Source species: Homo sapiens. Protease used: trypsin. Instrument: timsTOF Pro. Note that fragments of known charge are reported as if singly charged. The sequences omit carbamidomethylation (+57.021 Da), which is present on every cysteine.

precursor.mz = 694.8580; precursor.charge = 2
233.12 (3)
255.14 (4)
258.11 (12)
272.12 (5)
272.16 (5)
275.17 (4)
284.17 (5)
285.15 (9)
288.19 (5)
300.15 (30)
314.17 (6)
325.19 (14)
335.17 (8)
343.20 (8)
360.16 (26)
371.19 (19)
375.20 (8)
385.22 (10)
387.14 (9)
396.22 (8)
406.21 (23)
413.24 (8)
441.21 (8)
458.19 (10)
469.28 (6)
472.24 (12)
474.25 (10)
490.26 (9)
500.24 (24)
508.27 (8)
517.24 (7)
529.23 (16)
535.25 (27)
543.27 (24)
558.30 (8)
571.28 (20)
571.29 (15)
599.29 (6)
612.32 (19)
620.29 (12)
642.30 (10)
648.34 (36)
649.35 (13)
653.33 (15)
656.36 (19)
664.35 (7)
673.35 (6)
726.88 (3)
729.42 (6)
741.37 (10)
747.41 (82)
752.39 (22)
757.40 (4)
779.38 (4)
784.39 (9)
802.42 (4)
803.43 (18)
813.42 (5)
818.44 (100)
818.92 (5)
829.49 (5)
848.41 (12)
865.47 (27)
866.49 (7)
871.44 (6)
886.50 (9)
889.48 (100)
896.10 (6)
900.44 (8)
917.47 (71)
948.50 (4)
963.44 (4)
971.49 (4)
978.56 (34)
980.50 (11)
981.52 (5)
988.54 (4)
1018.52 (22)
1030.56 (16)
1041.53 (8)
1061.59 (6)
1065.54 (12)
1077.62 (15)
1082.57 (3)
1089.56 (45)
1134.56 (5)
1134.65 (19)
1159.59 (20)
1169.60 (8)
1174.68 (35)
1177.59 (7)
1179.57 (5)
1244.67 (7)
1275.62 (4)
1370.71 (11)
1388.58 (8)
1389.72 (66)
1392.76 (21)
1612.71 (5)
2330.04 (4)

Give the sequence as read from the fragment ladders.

Precursor: m/z 694.8580; charge: 2+; neutral mass: 1387.701 Da.

y series, read from the C-terminus, starting from water plus a proton (19.018):
y(n) 335.17: +316.15 = residues left unassigned
y(n) 406.21: +71.04 = A
y(n) 535.25: +129.04 = E
y(n) 648.34: +113.09 = L/I
y(n) 747.41: +99.07 = V
y(n) 818.44: +71.03 = A
y(n) 889.48: +71.04 = A
y(n) 1018.52: +129.04 = E
y(n) 1089.56: +71.04 = A
y(n) 1275.62: +186.06 = a mass that would fit W, or A + D, or E + G
From the last y ion to the intact peptide (MH+): 113.09 = L/I

b-ion series, N-terminus onward, starting at 1.007 (a proton):
b(n) 300.15: +299.14 = residues left unassigned
b(n) 371.19: +71.04 = A
b(n) 500.24: +129.05 = E
b(n) 571.28: +71.04 = A
b(n) 642.30: +71.02 = A
b(n) 741.37: +99.07 = V

Putting the steps together: L[186.06 Da]AEAAVLEA[316.15 Da]. This is not a full sequence. Any L could be I.

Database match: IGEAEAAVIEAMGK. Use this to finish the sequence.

186.06 = GE (calculated 186.064)
316.15 = MGK (calculated 316.157)
Whole peptide: calculated 1387.702 Da, measured 1387.701.

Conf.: 99%
Peak assignments: 258.11 (internal GEA), 272.12 (internal AEA), 272.16 (a3), 300.15 (b3), 314.17 (internal IEA), 335.17 (y3), 343.20 (a4), 371.19 (b4), 406.21 (y4), 472.24 (a5), 500.24 (b5), 517.24 (y5-H2O), 535.25 (y5), 571.28 (b6), 642.30 (b7), 648.34 (y6), 741.37 (b8), 747.41 (y7), 818.44 (y8), 889.48 (y9), 1018.52 (y10), 1089.56 (y11), 1275.62 (y13)